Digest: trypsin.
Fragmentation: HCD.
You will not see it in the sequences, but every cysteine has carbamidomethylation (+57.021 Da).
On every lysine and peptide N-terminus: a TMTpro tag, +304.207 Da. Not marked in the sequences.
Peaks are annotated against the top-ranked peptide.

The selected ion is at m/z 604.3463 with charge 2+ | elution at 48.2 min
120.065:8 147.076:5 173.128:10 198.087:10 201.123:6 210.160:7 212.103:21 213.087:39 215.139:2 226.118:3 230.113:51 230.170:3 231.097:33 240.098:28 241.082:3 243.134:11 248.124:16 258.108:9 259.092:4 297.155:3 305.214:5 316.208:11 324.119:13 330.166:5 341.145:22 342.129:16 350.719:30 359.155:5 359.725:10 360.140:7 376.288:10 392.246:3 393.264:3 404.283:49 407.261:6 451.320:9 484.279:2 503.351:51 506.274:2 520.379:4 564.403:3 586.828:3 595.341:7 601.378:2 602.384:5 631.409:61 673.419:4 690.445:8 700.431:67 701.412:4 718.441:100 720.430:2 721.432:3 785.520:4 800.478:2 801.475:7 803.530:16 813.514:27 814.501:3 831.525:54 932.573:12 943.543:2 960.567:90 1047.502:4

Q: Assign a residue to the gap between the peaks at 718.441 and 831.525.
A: Observed 113.084, residue mass 113.084, matched to leucine or isoleucine (L/I).

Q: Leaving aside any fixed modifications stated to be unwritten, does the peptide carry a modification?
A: No reportable modification.

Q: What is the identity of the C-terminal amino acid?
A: That is threonine (T).

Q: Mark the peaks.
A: 718.441 b4 | 960.567 b6 | 700.431 b4-18 | 631.409 b3 | 831.525 b5 | 503.351 b2 | 230.113 y2-18 | 404.283 b1 | 231.097 y2-17 | 240.098 int EQ-18 | 813.514 b5-18 | 248.124 y2 | 803.530 a5 | 932.573 a6 | 243.134 int LE | 173.128 int SL-28 | 376.288 a1 | 258.108 int EQ | 120.065 y1 | 690.445 a4 | 360.140 y3-17 | 595.341 prec-18^2 | 201.123 int SL | 305.214 intact tag | 359.155 y3-18 | 330.166 int SLE | 701.412 b4-17 | 814.501 b5-17 | 215.139 int LE-28 | 943.543 b6-17

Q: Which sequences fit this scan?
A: VVQSLEQT (very high, 99%)

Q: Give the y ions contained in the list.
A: y1 and y2.

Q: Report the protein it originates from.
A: Translin (Tsn, Q62348), residues 27 to 34.